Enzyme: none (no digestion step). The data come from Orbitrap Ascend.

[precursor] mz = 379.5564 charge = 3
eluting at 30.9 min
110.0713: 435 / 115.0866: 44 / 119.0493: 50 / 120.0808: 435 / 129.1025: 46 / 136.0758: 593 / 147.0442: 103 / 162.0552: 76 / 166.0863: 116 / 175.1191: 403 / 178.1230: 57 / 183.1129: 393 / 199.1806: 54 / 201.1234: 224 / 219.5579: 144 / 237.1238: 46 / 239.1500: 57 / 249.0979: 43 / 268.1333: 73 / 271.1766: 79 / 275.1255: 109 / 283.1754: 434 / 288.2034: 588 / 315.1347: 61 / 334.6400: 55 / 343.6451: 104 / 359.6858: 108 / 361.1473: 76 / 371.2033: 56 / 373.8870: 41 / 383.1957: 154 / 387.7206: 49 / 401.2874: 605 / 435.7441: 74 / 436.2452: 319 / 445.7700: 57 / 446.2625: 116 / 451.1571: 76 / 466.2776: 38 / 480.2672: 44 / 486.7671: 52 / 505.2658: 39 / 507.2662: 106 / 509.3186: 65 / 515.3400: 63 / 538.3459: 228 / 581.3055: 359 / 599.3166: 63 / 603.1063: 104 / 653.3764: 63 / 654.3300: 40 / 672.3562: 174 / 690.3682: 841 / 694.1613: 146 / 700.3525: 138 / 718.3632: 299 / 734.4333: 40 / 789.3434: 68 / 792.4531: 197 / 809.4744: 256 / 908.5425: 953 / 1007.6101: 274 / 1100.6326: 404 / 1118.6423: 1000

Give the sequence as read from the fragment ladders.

The precursor m/z of 379.5564 at charge 3+ translates to a neutral mass of 1135.647 Da.

y series, read from the C-terminus, beginning at water plus a proton (19.018):
y1 175.1191: +156.1013 = R
y2 288.2034: +113.0843 = L/I
y3 401.2874: +113.0840 = L/I
y4 538.3459: +137.0585 = H
y5 653.3764: +115.0305 = D
y6 809.4744: +156.0980 = R
y7 908.5425: +99.0681 = V
y8 1007.6101: +99.0676 = V
What is left from the last y ion to MH+: 129.04 = E

The matching peptide is EVVRDHIIR; 1135.646 Da is its calculated mass. The masses do not tell L from I, so that choice is not read from the ladders.

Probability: 99%
Interpreted peaks:
110.07	imm. H
175.12	y1
201.12	a2
271.18	y2-NH3
288.20	y2
359.69	b6-H2O^2
371.20	internal VRD
401.29	y3
445.77	y7-H2O^2
446.26	y7-NH3^2
466.28	b4-H2O
538.35	y4
581.31	b5-H2O
599.32	b5
653.38	y5
718.36	b6-H2O
792.45	y6-NH3
809.47	y6
908.54	y7
1007.61	y8